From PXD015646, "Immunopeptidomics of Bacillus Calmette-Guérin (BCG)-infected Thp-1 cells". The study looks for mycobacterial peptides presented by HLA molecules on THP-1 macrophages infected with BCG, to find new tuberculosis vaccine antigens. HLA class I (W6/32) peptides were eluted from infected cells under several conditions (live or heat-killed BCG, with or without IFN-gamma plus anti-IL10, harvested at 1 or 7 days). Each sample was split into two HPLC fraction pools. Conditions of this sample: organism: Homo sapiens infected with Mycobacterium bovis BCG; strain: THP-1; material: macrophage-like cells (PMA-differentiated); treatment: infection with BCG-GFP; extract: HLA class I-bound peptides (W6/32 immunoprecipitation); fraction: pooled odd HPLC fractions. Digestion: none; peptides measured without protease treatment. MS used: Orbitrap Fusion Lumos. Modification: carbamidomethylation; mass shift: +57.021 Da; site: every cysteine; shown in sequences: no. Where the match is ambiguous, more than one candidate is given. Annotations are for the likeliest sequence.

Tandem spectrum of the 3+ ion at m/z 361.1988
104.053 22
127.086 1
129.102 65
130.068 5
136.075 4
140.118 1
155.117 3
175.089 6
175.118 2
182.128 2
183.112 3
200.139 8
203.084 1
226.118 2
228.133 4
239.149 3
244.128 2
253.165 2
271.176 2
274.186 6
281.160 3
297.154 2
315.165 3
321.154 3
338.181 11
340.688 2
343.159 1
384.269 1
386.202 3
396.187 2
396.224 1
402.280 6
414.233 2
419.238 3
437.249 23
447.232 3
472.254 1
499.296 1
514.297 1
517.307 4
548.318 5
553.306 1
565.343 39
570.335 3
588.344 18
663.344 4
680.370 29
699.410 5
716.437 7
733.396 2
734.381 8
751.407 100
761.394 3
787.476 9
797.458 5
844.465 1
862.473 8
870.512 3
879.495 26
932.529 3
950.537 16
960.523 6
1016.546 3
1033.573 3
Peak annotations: y2 +RY = 338.181; y3 +V = 437.249; y4 +K = 565.343; y5 +D = 680.370; y5(2+) = 340.688; y6 +A = 751.407; y7 +K = 879.495; y8 +A = 950.537; b2 +MA = 203.084; y2-NH3 = 321.154; y3-H2O = 419.238; y4-NH3 = 548.318; y5-NH3 = 663.344; y6-H2O = 733.396; y6-NH3 = 734.381; y7-NH3 = 862.473; y8-H2O = 932.529; a2 = 175.089; int. AK = 200.139; int. DK = 244.128; int. AKA = 271.176; int. KAD = 315.165; int. KVR = 384.269; int. AKAD = 386.202; int. ADKV = 414.233; int. DKVR = 499.296; imm(M) = 104.053; imm(Y) = 136.075
First choice: MAKADKVRY
Reliability: 99%
Modifications: none
Precursor mass error: -0.4 ppm
Backbone bonds with an ion: 7 of 8
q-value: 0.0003
Source protein: High mobility group protein B3 (HMGB3, O15347)
Location: 63-71
Neutral mass: 1080.575 Da